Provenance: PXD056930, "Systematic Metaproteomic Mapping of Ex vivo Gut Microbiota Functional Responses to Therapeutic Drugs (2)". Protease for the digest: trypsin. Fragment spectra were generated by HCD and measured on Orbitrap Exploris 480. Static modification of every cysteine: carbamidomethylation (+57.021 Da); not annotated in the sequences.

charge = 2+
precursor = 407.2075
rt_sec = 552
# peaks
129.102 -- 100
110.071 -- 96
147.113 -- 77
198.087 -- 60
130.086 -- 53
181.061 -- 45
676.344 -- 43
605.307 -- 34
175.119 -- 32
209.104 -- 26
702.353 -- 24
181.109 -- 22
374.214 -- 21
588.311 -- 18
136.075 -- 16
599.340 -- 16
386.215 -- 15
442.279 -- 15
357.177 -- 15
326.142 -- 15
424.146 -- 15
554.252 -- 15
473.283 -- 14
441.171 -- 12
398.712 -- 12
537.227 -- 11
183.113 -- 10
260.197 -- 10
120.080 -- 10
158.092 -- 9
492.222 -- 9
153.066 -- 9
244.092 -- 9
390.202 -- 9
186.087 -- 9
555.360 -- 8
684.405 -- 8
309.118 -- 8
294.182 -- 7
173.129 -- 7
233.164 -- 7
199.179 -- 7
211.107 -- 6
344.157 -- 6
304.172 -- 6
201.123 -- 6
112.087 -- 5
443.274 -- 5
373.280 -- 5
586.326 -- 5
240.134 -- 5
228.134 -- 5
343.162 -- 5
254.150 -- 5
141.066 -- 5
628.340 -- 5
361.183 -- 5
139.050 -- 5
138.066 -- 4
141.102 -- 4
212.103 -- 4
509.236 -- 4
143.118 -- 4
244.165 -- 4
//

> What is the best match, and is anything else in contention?
HALMGER
Confidence in the match: 0.99

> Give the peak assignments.
ion	m/z
imm. H	110.071
imm. R-17	112.087
y1-17	158.092
y1	175.119
a2	181.109
b2	209.104
y3-17	344.157
y3	361.183
y4	492.222
y5	605.307
y6	676.344

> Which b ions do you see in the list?
b2.